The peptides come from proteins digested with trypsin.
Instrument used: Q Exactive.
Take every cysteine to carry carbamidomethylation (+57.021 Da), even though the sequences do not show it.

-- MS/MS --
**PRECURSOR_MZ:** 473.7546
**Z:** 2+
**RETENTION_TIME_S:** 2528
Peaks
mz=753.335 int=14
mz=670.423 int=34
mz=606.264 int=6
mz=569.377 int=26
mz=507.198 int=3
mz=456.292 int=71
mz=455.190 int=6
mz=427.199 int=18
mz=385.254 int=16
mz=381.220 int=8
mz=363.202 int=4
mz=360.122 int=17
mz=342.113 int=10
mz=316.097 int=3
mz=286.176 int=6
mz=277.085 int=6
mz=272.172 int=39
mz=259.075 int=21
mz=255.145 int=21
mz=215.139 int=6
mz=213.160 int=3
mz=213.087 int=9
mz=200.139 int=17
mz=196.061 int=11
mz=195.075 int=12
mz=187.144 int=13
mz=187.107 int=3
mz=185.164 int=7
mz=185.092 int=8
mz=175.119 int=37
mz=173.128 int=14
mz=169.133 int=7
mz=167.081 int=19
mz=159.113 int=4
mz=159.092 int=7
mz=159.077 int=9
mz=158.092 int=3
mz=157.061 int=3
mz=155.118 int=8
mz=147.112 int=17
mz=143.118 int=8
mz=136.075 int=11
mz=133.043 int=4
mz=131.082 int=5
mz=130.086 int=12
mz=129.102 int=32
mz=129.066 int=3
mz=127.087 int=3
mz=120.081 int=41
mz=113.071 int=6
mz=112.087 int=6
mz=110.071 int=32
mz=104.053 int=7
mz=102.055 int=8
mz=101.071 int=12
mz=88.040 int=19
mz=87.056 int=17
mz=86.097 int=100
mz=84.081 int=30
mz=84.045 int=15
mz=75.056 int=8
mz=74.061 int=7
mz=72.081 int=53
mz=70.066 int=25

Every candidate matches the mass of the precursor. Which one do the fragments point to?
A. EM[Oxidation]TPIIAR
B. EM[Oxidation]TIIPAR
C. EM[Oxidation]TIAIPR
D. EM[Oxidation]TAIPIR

Chosen: C (EM[Oxidation]TIAIPR). Match counts for b and y ions: 4 for A, 5 for B, 7 for C and 5 for D.

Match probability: 99%
Peak annotations: immonium P (70.07); immonium T (74.06); immonium E-H2O (84.05); immonium L/I (86.10); a1 (102.06); immonium M (104.05); immonium R-NH3 (112.09); y1-NH3 (158.09); y1 (175.12); internal TI-CO (187.14); b2-CH4SO (213.09); internal TI (215.14); y2-NH3 (255.15); b2-H2O (259.08); y2 (272.17); b2 (277.09); internal TIA (286.18); b3-H2O (360.12); y3 (385.25); y4 (456.29); y5 (569.38); y6 (670.42)